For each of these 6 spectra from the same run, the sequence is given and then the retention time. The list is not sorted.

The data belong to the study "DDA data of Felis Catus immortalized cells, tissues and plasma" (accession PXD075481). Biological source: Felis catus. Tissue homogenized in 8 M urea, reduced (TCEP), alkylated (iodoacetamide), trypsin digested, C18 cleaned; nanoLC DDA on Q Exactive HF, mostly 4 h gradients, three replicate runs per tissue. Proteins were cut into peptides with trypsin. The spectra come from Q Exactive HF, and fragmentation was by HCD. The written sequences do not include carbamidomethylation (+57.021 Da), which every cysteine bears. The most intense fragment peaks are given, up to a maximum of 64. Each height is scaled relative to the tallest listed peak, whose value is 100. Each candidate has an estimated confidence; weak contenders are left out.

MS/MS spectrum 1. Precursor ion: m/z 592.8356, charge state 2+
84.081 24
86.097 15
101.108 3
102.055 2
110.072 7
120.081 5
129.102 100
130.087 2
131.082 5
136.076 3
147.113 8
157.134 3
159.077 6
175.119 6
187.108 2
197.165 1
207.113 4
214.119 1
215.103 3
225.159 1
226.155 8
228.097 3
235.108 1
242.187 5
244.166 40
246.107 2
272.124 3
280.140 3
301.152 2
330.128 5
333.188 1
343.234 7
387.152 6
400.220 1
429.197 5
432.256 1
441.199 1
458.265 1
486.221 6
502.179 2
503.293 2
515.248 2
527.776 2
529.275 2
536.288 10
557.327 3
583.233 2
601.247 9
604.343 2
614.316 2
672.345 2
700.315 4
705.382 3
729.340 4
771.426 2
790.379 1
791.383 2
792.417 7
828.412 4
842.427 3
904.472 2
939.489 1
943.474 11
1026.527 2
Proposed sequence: IKGDVDVDVPK
Confidence: 0.99
Close rivals: none
Matched peaks:
  129.102 y1-H2O+
  244.166 y2+
  84.081 K-NH3 immonium
  86.097 L/I immonium
  943.474 y9+
  536.288 y10++
  226.155 y2-H2O+
  147.113 y1+
  343.234 y3+
  387.152 int. GDVD
  429.197 int. DVDV
  330.128 int. DVD
  242.187 b2+
  842.427 b8+
  272.124 int. GDV
  101.108 K immonium
  557.327 y5+
  130.087 y1-NH3+
  527.776 y10-NH3++
  771.426 y7+
  301.152 int. KGD
  225.159 b2-NH3+
  458.265 y4+
  400.220 int. KGDV
RT: 22.7 min

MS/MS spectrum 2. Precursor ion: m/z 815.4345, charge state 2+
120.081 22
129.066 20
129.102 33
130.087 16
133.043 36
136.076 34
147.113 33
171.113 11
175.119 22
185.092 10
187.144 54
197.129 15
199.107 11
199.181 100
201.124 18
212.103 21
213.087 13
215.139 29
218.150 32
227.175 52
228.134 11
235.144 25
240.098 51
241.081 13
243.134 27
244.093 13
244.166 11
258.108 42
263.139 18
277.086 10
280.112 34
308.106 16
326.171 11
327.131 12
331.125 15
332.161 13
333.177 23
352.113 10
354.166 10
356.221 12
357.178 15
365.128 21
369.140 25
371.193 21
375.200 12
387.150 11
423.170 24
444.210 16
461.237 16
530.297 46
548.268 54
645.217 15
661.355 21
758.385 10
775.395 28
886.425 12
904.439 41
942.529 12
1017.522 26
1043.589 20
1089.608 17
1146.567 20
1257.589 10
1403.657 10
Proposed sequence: ILEQEIENLSQDAK
Confidence: 0.99
Close rivals: none
Matched peaks:
  199.181 a2+
  548.268 y5+
  227.175 b2+
  904.439 y8+
  147.113 y1+
  129.102 y1-H2O+
  218.150 y2+
  775.395 y7+
  1017.522 y9+
  369.140 int. EQE-H2O
  333.177 y3+
  371.193 int. LEQ
  661.355 y6+
  1146.567 y10+
  201.124 y2-NH3+
  444.210 y4-NH3+
  130.087 y1-NH3+
  461.237 y4+
  331.125 int. SQD
  357.178 int. IEN
  356.221 b3+
  886.425 y8-H2O+
  387.150 int. EQE
  1257.589 y11-NH3+
  1403.657 y12+
RT: 43.8 min

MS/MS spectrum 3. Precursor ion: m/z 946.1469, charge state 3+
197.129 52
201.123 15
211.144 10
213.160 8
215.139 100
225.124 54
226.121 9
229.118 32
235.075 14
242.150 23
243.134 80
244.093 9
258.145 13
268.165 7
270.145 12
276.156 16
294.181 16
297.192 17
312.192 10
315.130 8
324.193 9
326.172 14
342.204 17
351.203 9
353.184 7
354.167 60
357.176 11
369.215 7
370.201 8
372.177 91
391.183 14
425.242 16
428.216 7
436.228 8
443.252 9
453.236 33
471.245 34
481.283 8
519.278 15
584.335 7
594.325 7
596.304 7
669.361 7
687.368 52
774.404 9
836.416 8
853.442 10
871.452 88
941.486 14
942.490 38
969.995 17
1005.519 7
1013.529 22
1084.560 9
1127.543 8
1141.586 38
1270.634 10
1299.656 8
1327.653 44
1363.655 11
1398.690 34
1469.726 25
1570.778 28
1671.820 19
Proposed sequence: EIEVLENAGPLTTAAGEGAAAPSPAKDEK
Confidence: 0.99
Close rivals: none
Matched peaks:
  215.139 a2+
  372.177 b3+
  871.452 y8+
  243.134 b2+
  354.167 b3-H2O+
  225.124 b2-H2O+
  687.368 y6+
  1327.653 y14+
  1141.586 y12+
  942.490 y9+
  471.245 b4+
  1398.690 y15+
  453.236 b4-H2O+
  229.118 int. EV
  1570.778 y17+
  1469.726 y16+
  1013.529 y10+
  1671.820 y18+
  969.995 y21++
  342.204 int. IEV
  297.192 int. PAK
  276.156 y2+
  294.181 int. PLT-H2O
  201.123 int. EV-CO
  519.278 y4+
  391.183 y3+
  941.486 y20++
  258.145 y2-H2O+
  357.176 int. LEN
  1270.634 y13+
  312.192 int. PLT
  853.442 y8-H2O+
  211.144 int. PL
  324.193 int. IEV-H2O
  1084.560 y11+
  774.404 y7+
  226.121 int. AGP
  244.093 int. EN
  443.252 a4+
  436.228 y8++
  836.416 y18++
  213.160 int. VL
  315.130 int. ENA
  1005.519 y22++
  369.215 int. GPLT
  584.335 b5+
  353.184 int. APSP
  268.165 int. GPL
  428.216 int. LENA
  596.304 int. PSPAKD
  669.361 y6-H2O+
RT: 39.2 min

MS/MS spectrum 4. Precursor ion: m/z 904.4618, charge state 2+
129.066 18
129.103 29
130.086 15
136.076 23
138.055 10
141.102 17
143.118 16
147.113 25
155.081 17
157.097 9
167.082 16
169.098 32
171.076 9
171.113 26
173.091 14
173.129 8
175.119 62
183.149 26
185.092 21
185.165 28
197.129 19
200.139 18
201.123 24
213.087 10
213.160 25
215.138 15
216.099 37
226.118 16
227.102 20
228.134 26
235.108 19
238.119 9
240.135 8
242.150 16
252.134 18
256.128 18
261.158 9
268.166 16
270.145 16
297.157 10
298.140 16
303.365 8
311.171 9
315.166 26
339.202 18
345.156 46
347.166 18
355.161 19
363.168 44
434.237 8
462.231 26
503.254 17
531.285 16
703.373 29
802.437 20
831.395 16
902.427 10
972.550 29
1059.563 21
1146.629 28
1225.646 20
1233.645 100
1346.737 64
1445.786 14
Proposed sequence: FSQVISSSGIVSLGVGDR
Confidence: 0.90
Close rivals: none
Matched peaks:
  1233.645 y13+
  1346.737 y14+
  175.119 y1+
  345.156 b3-H2O+
  363.168 b3+
  972.550 y10+
  703.373 y7+
  1146.629 y12+
  315.166 int. SQV
  462.231 b4+
  1059.563 y11+
  802.437 y8+
  235.108 b2+
  347.166 y3+
  503.254 y5+
  1445.786 y15+
  297.157 int. SQV-H2O
  434.237 a4+
RT: 102.5 min

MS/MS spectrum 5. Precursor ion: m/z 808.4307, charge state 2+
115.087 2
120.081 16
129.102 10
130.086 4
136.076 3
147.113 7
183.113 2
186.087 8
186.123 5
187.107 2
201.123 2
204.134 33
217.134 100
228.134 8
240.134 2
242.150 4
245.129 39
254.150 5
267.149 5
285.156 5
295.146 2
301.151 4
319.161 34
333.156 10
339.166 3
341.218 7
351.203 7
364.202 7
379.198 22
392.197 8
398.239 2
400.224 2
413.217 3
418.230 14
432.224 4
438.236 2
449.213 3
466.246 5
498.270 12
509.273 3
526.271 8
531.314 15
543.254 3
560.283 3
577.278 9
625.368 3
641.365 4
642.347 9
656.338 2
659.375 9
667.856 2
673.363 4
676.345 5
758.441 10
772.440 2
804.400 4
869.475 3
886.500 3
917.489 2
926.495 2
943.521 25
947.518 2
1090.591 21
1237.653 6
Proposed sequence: (pyro)-QGIPFFGQVQLVDGK
Confidence: 0.99
Close rivals: none
Matched peaks:
  217.134 int. PF-CO
  245.129 int. PF
  319.161 y3+
  204.134 y2+
  943.521 y9+
  379.198 b4+
  1090.591 y10+
  120.081 F immonium
  531.314 y5+
  418.230 y4+
  498.270 a5+
  129.102 y1-H2O+
  758.441 y7+
  333.156 int. FGQ
  577.278 int. PFFGQ
  642.347 y6-NH3+
  659.375 y6+
  526.271 b5+
  392.197 int. PFF
  228.134 int. QV
  186.087 int. GQ
  341.218 int. VQL
  147.113 y1+
  351.203 a4+
  1237.653 y11+
  267.149 int. FF-CO
  676.345 int. PFFGQV
  285.156 int. GQV
  254.150 a3+
  186.123 y2-H2O+
  301.151 y3-H2O+
  130.086 y1-NH3+
  432.224 int. FGQV
  641.365 y6-H2O+
  242.150 int. QL
  413.217 int. GQVQ
  886.500 y8+
  869.475 y8-NH3+
  295.146 int. FF
  400.224 y4-H2O+
  667.856 y12++
  926.495 y9-NH3+
  187.107 y2-NH3+
RT: 90.4 min

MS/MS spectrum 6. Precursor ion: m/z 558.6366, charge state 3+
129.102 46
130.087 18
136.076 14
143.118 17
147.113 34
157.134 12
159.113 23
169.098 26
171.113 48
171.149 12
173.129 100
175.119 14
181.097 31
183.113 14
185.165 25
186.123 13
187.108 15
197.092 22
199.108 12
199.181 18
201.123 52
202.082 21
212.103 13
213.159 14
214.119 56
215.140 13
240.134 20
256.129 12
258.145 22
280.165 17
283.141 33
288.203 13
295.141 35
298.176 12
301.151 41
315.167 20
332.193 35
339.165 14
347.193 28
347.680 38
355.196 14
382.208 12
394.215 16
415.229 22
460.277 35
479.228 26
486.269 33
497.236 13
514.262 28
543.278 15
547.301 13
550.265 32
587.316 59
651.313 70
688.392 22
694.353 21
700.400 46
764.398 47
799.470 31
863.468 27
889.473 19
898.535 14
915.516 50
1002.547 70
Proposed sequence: VNSVNPTVVLTAM(ox)GQK
Confidence: 0.99
Close rivals: none
Matched peaks:
  651.313 y6+
  587.316 y6-CH4SO+
  214.119 b2+
  764.398 y7+
  700.400 y7-CH4SO+
  129.102 y1-H2O+
  301.151 b3+
  332.193 y3+
  147.113 y1+
  283.141 b3-H2O+
  486.269 a5+
  550.265 y5+
  799.470 y8-CH4SO+
  514.262 b5+
  863.468 y8+
  479.228 y4+
  258.145 y2-NH3+
  415.229 y4-CH4SO+
  197.092 b2-NH3+
  694.353 b7-H2O+
  315.167 y3-NH3+
  130.087 y1-NH3+
  280.165 int. PTV-H2O
  898.535 y9-CH4SO+
  497.236 b5-NH3+
  186.123 a2+
  382.208 b4-H2O+
  298.176 int. PTV
Probable co-eluting peptide: ISGGLEVLAEK, charge 2, m/z 558.32; its peaks: b2+ 201.123, y3+ 347.193, y4+ 460.277, y6+ 688.392, y9+ 915.516, y10+ 1002.547
RT: 32.2 min